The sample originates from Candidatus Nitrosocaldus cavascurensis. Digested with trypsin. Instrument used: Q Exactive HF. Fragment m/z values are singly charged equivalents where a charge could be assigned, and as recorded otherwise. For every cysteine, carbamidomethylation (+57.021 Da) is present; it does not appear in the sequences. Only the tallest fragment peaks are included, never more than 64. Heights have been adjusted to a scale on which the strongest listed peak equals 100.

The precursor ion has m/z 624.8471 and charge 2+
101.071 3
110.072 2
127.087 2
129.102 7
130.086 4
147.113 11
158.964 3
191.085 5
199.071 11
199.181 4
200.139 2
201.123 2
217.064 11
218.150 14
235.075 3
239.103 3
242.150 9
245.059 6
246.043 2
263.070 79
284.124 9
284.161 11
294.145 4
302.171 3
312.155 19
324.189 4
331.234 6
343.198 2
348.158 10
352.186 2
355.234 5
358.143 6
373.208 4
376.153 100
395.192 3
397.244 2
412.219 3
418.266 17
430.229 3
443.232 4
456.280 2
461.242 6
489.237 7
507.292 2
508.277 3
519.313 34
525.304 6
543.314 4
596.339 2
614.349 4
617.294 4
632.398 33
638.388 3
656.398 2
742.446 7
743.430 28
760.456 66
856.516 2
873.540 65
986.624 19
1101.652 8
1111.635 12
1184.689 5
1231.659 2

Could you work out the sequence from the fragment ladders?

With a charge of 2+, the precursor at m/z 624.8471 amounts to 1247.680 Da as a neutral molecule.

y-ion series, C-terminus onward, starting at 19.018 (water plus a proton):
y1 147.113: +128.095 = K
y2 218.150: +71.037 = A
y3 331.234: +113.084 = L/I
y4 418.266: +87.032 = S
y5 519.313: +101.047 = T
y6 632.398: +113.085 = L/I
y7 760.456: +128.058 = Q
y8 873.540: +113.084 = L/I
y9 986.624: +113.084 = L/I
y10 1101.652: +115.028 = D
Gap from the last y ion to MH+: 147.03 = M(+15.99)

Stepping through the b ions from the N-terminus, beginning from a proton (1.007):
b2 263.070: +262.063 = a gap consistent with D + M(+15.99), or M + M
b3 376.153: +113.083 = L/I
b4 489.237: +113.084 = L/I
b5 617.294: +128.057 = Q

The sequence assigned to this spectrum is M[Oxidation]DLIQITSLAK, and its computed mass is 1247.680 Da. The steps do not tell L from I, so the letters chosen there are not shown by the ladders.

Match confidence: very high, 99%
Fragment matches: y1 147.11, y2 218.15, y3 331.23, y4 418.27, y5 519.31, y6 632.40, y7 760.46, y8 873.54, y9 986.62, y10 1101.65, b2 263.07, b3 376.15, b4 489.24, b5 617.29, y1-H2O 129.10, y1-NH3 130.09, y2-H2O 200.14, y2-NH3 201.12, y7-H2O 742.45, y7-NH3 743.43, y8-NH3 856.52, b2-CH4SO 199.07, b2-H2O 245.06, b3-CH4SO 312.16, b3-H2O 358.14, a2 235.08, a3 348.16, a4 461.24, internal IQ 242.15, internal ITS-H2O 284.16, internal ITS 302.17, internal QIT 343.20, internal LIQ 355.23, internal TSLA 373.21, internal QITS 430.23, internal IQIT 456.28, Q immonium 101.07